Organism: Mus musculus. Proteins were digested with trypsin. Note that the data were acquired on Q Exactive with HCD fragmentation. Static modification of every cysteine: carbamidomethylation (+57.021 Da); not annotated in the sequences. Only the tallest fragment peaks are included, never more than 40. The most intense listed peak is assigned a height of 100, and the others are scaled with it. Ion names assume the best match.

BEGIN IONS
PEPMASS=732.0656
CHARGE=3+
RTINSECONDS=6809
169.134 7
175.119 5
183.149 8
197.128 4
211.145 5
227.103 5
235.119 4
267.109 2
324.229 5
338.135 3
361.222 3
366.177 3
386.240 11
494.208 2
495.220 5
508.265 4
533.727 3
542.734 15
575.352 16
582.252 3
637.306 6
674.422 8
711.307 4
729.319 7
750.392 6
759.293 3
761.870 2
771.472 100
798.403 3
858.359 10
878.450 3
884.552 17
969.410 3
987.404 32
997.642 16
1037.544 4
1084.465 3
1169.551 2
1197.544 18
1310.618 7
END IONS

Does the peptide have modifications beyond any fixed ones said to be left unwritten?
None to report.

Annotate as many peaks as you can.
y(7) 771.472; b(8) 987.404; b(10) 1197.544; y(8) 884.552; y(5) 575.352; y(9) 997.642; b(9)(2+) 542.734; y(7)(2+) 386.240; b(7) 858.359; internal-PI-CO 183.149; y(6) 674.422; b(11) 1310.618; internal-PV-CO 169.134; b(6) 729.319; b(4) 495.220; internal-PIL 324.229; internal-PI 211.145; internal-EP 227.103; y(1) 175.119; internal-PV 197.128; b(6)-H2O 711.307; b(9)-H2O(2+) 533.727; b(9) 1084.465; b(3) 366.177; b(5) 582.252; y(3) 361.222; b(8)(2+) 494.208; internal-EH 267.109; a(10) 1169.551

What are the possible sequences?
VEHESFEEPILLPVTLSVR (almost certain, 99%)